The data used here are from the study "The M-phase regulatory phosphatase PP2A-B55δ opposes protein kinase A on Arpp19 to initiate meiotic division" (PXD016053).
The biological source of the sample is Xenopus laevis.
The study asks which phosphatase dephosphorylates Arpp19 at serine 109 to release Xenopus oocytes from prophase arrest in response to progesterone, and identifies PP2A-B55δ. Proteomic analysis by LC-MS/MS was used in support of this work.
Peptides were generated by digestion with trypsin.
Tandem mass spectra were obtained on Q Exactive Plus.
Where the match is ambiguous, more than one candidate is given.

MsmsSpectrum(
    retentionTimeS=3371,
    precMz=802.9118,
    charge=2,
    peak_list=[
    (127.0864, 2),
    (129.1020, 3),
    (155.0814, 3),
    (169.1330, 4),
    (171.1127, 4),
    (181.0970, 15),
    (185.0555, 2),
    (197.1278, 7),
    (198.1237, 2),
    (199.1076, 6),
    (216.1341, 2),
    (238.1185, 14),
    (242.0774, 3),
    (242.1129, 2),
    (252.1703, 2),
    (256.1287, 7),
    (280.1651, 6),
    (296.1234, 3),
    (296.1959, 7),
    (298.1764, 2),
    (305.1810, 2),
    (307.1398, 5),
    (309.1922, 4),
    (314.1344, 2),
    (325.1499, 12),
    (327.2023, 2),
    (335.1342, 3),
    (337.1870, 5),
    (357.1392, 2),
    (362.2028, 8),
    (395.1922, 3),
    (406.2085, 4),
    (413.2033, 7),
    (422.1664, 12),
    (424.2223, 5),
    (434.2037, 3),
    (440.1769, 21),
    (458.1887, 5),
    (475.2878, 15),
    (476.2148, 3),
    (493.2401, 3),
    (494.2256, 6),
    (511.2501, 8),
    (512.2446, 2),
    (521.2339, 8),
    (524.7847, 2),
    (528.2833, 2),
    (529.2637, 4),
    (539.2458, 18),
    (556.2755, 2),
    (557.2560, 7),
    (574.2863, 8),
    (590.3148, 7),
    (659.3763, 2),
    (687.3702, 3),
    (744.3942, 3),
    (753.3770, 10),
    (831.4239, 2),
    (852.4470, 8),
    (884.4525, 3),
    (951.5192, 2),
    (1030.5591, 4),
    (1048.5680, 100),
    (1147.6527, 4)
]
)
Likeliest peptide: DSGPTVPVVYDLGSAK
Reliability: confident, 99%
PTMs: none | Calculated mass: 1603.8094 Da | Precursor mass error: -0.2 ppm | Intensity explained: 72% | Backbone bonds with an ion: 10 of 15 | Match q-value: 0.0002 | Precursor neutral mass: 1603.809 Da | Order taken from the database: D1-P4, S14-K16
What each peak is: 127.0864 internal GP-CO; 129.1020 y1-H2O; 155.0814 internal GP; 169.1330 internal VP-CO; 171.1127 internal LG; 181.0970 internal PT-H2O; 185.0555 b2-H2O; 197.1278 internal VP; 199.1076 internal PT; 238.1185 internal GPT-H2O; 242.0774 b3-H2O; 242.1129 internal SGP; 256.1287 internal GPT; 280.1651 internal PTV-H2O; 296.1959 internal VPV; 298.1764 internal PTV; 305.1810 y3; 357.1392 b4; 362.2028 y4; 440.1769 b5-H2O; 458.1887 b5; 475.2878 y5; 524.7847 y10++; 529.2637 a6; 539.2458 b6-H2O; 557.2560 b6; 574.2863 internal PVVYD; 590.3148 y6; 687.3702 internal PVVYDL; 753.3770 b8; 852.4470 b9; 951.5192 y9; 1030.5591 y10-H2O; 1048.5680 y10